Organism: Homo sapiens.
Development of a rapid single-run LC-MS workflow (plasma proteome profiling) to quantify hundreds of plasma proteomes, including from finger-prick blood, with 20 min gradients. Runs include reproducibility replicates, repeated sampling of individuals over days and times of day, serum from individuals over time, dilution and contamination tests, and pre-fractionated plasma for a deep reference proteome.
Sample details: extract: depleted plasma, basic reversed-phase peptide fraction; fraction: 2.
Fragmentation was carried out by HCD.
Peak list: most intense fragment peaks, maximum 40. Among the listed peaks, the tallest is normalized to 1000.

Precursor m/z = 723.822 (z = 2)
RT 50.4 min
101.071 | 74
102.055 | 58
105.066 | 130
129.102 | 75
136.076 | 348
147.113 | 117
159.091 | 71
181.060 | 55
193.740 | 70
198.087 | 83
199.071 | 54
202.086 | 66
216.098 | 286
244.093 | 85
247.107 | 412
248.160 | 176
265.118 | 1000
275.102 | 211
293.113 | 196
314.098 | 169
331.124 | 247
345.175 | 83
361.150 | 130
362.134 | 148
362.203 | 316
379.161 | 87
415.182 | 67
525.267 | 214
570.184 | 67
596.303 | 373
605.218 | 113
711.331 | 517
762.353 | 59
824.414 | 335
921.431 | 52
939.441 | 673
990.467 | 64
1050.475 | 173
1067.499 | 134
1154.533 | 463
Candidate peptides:
1. EYSQDLDAYNTK, 0.99
Monoisotopic mass: 1445.6311 Da
Cleavages seen: 10 of 11
Source protein: Apolipoprotein B-100 (APOB, P04114)
Protein's organism: Homo sapiens
Observed mass: 1445.629 Da
Order not fixed by the main ion series: E1-Y2
Peak annotations:
101.07 imm. Q
102.06 a1
129.10 y1-H2O
136.08 imm. Y
147.11 y1
198.09 internal SQ-H2O
216.10 internal SQ
244.09 internal QD
248.16 y2
265.12 a2
275.10 b2-H2O
293.11 b2
331.12 internal SQD
345.18 y3-NH3
361.15 internal YSQ-H2O
362.13 b3-H2O
362.20 y3
379.16 internal YSQ
415.18 internal DLDA
525.27 y4
596.30 y5
605.22 b5-H2O
711.33 y6
824.41 y7
921.43 y8-H2O
939.44 y8
1050.48 y9-NH3
1067.50 y9
1154.53 y10